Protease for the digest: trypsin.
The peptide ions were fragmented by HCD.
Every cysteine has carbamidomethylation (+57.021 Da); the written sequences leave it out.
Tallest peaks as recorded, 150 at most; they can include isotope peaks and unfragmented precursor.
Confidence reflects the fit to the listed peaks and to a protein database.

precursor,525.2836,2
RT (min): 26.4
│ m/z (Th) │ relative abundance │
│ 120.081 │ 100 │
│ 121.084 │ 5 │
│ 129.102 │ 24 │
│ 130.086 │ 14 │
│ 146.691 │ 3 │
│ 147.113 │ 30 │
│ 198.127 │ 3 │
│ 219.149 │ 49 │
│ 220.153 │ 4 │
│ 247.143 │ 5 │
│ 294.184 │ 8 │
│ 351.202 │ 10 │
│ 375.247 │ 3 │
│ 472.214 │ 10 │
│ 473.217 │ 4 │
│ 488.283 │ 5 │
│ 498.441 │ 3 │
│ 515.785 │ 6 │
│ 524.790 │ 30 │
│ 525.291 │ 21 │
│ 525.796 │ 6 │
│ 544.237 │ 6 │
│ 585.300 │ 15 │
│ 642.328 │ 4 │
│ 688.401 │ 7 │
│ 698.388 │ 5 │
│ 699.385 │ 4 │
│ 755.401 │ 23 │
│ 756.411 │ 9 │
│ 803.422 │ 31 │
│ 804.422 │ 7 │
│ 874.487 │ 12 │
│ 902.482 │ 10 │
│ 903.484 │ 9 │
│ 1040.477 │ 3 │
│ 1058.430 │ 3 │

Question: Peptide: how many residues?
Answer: The peptide has 9 residues.

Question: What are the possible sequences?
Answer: FVDSINNIK
How sure: very strong
Other candidates: none

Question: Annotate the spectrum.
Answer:
120.081	immonium F
121.084	immonium F 13C
129.102	y1-H2O
130.086	y1-NH3
147.113	y1
219.149	a2
220.153	a2 13C
247.143	b2
488.283	y4
688.401	y6
803.422	y7
804.422	y7 13C
902.482	y8
903.484	y8 13C

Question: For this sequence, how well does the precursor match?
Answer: Since the calculated m/z is 525.2849, the error works out to -2.5 ppm.